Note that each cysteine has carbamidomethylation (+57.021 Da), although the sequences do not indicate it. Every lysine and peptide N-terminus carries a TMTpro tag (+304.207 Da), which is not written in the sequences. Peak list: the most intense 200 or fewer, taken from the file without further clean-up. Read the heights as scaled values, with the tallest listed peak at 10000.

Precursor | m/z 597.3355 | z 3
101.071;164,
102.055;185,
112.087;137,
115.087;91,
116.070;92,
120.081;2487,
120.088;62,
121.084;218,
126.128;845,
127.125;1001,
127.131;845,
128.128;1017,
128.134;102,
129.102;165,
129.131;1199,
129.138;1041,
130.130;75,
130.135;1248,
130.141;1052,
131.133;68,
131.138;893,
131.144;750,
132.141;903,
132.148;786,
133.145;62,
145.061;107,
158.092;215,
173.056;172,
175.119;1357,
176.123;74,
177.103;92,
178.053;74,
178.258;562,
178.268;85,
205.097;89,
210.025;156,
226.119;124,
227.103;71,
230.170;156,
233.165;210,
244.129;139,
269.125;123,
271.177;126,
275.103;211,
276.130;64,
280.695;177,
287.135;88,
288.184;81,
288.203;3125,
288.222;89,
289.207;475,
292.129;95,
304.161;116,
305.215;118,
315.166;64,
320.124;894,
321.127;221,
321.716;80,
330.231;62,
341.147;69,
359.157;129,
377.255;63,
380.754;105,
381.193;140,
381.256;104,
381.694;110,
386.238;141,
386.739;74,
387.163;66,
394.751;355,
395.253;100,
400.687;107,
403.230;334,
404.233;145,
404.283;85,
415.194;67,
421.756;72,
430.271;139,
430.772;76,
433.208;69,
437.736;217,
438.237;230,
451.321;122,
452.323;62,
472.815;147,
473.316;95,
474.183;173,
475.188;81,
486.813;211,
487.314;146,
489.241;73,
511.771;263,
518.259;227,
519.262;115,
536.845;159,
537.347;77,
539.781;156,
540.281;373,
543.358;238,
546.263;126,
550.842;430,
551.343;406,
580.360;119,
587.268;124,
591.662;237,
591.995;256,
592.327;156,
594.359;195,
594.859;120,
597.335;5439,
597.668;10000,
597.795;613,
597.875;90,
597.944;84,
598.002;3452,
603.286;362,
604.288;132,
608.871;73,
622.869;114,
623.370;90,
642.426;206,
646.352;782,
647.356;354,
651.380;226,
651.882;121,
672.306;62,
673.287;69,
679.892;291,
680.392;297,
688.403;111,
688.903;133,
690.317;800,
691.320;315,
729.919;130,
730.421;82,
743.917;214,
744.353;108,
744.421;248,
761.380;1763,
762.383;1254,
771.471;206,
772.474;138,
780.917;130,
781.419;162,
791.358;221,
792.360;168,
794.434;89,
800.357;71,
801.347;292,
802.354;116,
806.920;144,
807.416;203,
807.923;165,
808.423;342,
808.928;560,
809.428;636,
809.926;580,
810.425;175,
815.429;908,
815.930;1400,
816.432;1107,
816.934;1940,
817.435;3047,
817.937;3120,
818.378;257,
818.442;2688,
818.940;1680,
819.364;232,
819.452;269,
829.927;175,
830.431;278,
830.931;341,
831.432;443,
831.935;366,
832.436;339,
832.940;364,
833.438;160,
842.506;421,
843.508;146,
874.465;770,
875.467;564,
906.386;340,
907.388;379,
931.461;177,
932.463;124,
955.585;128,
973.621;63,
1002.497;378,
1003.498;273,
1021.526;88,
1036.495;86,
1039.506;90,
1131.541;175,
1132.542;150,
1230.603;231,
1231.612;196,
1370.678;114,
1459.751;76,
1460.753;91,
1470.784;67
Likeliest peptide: VRVEALQSGGGQER
Est. probability: 99%
Modified residues: only the fixed ones; Molecular formula: C68[13C]7H129N23[15N]2O25; Theoretical neutral mass: 1788.9767 Da; Precursor error: +4.4 ppm; Intensity explained: 45%; Protein's organism: Mus musculus
Interpreted peaks:
| m/z | ion |
|---|---|
| 101.071 | imm(Q) |
| 102.055 | imm(E) |
| 112.087 | imm(R-NH3) |
| 126.128 | tag reporter |
| 127.125 | tag reporter |
| 127.131 | tag reporter |
| 128.128 | tag reporter |
| 128.134 | tag reporter |
| 129.131 | tag reporter |
| 129.138 | tag reporter |
| 130.130 | tag reporter |
| 130.135 | tag reporter |
| 130.141 | tag reporter |
| 131.133 | tag reporter |
| 131.138 | tag reporter |
| 131.144 | tag reporter |
| 132.141 | tag reporter |
| 132.148 | tag reporter |
| 133.145 | tag reporter |
| 158.092 | y1-NH3 |
| 175.119 | y1 |
| 176.123 | y1 13C |
| 280.695 | b2++ |
| 287.135 | y2-NH3 |
| 304.161 | y2 |
| 305.215 | tag ion |
| 321.716 | b3-NH3++ |
| 330.231 | b3++ |
| 386.238 | b4-NH3++ |
| 386.739 | b4-NH3++ 13C |
| 394.751 | b4++ |
| 395.253 | b4++ 13C |
| 400.687 | y8-H2O++ |
| 404.283 | b1 |
| 415.194 | y3-NH3 |
| 421.756 | b5-NH3++ |
| 430.271 | b5++ |
| 430.772 | b5++ 13C |
| 486.813 | b6++ |
| 487.314 | b6++ 13C |
| 489.241 | y4 |
| 543.358 | b2-NH3 |
| 546.263 | y5 |
| 550.842 | b7++ |
| 551.343 | b7++ 13C |
| 591.662 | prec-NH3+++ |
| 591.995 | prec-NH3+++ 13C |
| 592.327 | prec-NH3+++ 13C2 |
| 594.359 | b8++ |
| 594.859 | b8++ 13C |
| 597.335 | prec+++ |
| 597.668 | prec+++ 13C |
| 603.286 | y6 |
| 604.288 | y6 13C |
| 622.869 | b9++ |
| 623.370 | b9++ 13C |
| 642.426 | b3-NH3 |
| 651.380 | b10++ |
| 651.882 | b10++ 13C |
| 672.306 | y7-H2O |
| 673.287 | y7-NH3 |
| 679.892 | b11++ |
| 680.392 | b11++ 13C |
| 690.317 | y7 |
| 691.320 | y7 13C |
| 743.917 | b12++ |
| 744.421 | b12++ 13C |
| 771.471 | b4-NH3 |
| 772.474 | b4-NH3 13C |
| 801.347 | y8-NH3 |
| 802.354 | y8-NH3 13C |
| 818.378 | y8 |
| 842.506 | b5-NH3 |
| 843.508 | b5-NH3 13C |
| 931.461 | y9 |
| 932.463 | y9 13C |
| 955.585 | b6-NH3 |
| 1002.497 | y10 |
| 1003.498 | y10 13C |
| 1131.541 | y11 |
| 1132.542 | y11 13C |
| 1230.603 | y12 |
| 1231.612 | y12 13C |

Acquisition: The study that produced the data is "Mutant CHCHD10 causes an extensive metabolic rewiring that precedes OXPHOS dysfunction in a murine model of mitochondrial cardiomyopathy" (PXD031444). Species of origin: Mus musculus. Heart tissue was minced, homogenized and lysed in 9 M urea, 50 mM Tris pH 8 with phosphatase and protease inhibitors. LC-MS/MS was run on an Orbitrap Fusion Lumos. Recorded for this sample: material: heart. Proteins were cut into peptides with trypsin. Fragmentation by HCD; spectra measured on Orbitrap Fusion Lumos.